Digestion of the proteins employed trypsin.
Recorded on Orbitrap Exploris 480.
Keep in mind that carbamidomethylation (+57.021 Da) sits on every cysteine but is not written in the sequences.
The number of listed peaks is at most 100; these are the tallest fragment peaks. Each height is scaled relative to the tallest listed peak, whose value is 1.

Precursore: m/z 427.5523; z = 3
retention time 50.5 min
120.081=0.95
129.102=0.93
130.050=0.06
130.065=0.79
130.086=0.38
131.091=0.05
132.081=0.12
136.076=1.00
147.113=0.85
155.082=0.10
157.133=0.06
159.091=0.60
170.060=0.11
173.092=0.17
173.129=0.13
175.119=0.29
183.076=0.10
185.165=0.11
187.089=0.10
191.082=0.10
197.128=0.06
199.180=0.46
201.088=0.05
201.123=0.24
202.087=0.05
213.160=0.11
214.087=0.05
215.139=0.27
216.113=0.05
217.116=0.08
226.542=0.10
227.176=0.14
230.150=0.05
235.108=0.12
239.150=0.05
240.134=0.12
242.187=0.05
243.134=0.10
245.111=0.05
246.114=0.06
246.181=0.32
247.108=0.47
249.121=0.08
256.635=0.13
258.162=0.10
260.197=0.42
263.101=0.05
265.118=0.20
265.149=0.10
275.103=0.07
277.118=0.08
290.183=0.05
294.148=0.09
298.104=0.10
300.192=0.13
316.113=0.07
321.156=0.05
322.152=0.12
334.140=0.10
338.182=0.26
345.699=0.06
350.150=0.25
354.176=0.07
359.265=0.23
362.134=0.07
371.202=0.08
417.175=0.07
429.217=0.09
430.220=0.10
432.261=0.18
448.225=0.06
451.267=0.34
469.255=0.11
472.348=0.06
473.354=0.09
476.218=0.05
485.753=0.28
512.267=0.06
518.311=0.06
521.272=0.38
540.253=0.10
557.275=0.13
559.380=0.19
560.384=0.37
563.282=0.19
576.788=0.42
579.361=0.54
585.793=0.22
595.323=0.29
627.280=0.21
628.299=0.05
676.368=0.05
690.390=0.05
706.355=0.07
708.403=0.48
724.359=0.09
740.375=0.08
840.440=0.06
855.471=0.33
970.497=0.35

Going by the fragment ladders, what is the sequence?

The precursor sits at m/z 427.5523 with charge 3+, so the neutral mass is 1279.635 Da.

y-ion series, C-terminus onward, starting at 19.018 (water plus a proton):
y1 147.113: +128.095 = K
y2 246.181: +99.068 = V
y3 432.261: +186.080 = W
y4 595.323: +163.062 = Y
y5 724.359: +129.036 = E
The last y ion falls 556.28 short of MH+, which corresponds to an unresolved gap

b fragments, read from the N-terminus, starting with one proton (1.007):
b ion 371.202: +370.195 = an unresolved gap
b ion 557.275: +186.073 = W

From these steps alone: (370.195 Da)WEYWVK.

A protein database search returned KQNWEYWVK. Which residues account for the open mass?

370.195 Da is KQN, whose residues add up to 370.196.
Its calculated mass is 1279.635 Da, and the precursor gives 1279.635.

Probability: 99%
Ions assigned:
mz,ion
136.076,imm(Y)
120.081,b2-18(2+)
129.102,y1-18
147.113,y1
159.091,imm(W)
130.086,y1-17
246.181,y2
595.323,y4
432.261,y3
557.275,b4
240.134,b2-17
540.253,b4-17
724.359,y5
371.202,b3
706.355,y5-18
354.176,b3-17
239.150,b2-18
131.091,y1-17 iso1